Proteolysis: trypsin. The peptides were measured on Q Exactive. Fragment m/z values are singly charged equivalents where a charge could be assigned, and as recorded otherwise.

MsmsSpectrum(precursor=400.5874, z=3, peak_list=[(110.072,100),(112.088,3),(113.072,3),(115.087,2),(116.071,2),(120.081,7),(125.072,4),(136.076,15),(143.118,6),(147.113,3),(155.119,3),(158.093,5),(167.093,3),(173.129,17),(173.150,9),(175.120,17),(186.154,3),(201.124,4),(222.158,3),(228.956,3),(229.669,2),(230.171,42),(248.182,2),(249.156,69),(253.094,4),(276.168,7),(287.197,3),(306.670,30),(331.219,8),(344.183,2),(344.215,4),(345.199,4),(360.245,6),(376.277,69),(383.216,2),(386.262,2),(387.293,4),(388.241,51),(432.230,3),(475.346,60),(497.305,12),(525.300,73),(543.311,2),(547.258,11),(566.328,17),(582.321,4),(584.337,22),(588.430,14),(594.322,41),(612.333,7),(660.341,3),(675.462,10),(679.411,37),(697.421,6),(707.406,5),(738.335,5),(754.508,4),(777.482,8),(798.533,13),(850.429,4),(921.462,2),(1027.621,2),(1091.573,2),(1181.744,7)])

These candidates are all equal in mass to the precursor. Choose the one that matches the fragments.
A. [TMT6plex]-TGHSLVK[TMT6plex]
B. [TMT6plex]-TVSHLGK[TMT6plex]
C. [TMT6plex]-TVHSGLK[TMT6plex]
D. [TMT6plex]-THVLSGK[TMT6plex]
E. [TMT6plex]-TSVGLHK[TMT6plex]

Answer: A
Matched fragment ions of the b and y series: 9 for A, 2 for B, 2 for C, 2 for D and 2 for E.

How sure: 99%
What each peak is:
m/z 376.277: y1
m/z 475.346: y2
m/z 588.430: y3
m/z 675.462: y4
m/z 331.219: b1
m/z 388.241: b2
m/z 525.300: b3
m/z 612.333: b4
m/z 306.670: b4^2
m/z 594.322: b4-H2O
m/z 707.406: b5-H2O
m/z 360.245: a2
m/z 497.305: a3
m/z 584.337: a4
m/z 173.129: int. SL-CO
m/z 201.124: int. SL
m/z 110.072: immonium H
m/z 230.171: whole tag